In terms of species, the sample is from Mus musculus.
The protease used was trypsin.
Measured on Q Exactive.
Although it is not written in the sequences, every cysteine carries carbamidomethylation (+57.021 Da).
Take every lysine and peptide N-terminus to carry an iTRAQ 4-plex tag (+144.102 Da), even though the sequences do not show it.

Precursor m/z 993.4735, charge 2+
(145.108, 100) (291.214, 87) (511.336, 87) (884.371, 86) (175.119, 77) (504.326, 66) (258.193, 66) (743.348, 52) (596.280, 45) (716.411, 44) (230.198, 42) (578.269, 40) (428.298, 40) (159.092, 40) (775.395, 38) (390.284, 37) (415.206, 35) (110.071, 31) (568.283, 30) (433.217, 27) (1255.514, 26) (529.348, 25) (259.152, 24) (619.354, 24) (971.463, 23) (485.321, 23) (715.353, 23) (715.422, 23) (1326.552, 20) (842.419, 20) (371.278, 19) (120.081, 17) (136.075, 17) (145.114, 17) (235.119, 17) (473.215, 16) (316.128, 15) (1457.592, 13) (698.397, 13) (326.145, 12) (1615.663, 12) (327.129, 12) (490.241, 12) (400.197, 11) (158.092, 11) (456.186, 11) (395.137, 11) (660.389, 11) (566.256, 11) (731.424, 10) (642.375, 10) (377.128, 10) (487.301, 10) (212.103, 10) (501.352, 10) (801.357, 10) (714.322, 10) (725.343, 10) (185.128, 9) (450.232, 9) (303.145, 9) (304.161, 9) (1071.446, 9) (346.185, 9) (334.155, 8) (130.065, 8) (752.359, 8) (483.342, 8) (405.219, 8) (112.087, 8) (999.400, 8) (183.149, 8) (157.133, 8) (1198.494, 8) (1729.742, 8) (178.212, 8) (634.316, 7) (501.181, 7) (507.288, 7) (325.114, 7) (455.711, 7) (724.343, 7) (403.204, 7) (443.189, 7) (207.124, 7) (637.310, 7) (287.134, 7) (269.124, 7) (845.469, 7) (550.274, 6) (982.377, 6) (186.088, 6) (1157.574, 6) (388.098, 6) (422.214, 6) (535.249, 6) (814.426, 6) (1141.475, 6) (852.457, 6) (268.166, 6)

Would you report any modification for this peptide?
No modification to report.

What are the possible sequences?
LLGTMAGGAADCSFWER [firm, 99%]

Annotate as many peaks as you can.
145.108 intact tag, 511.336 b4-H2O, 884.371 y6, 175.119 y1, 258.193 b1, 230.198 a1, 428.298 b3, 159.092 immonium W, 1255.514 y11, 529.348 b4, 1326.552 y12, 371.278 b2, 120.081 immonium F, 473.215 y3-NH3, 1457.592 y13, 1615.663 y15, 490.241 y3, 158.092 y1-NH3, 395.137 int. CSF, 660.389 b5, 731.424 b6, 642.375 b5-H2O, 377.128 int. CSF-H2O, 501.352 a4, 304.161 y2, 112.087 immonium R-NH3, 999.400 y7, 1198.494 y10, 724.343 y5, 403.204 int. LGTM, 637.310 y4, 287.134 y2-NH3, 845.469 b8, 982.377 y7-NH3, 186.088 int. AGG, 1141.475 y9

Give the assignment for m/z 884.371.
The peak at m/z 884.371 comes from y6, that is, the last 6 residues (CSFWER), charge 1+.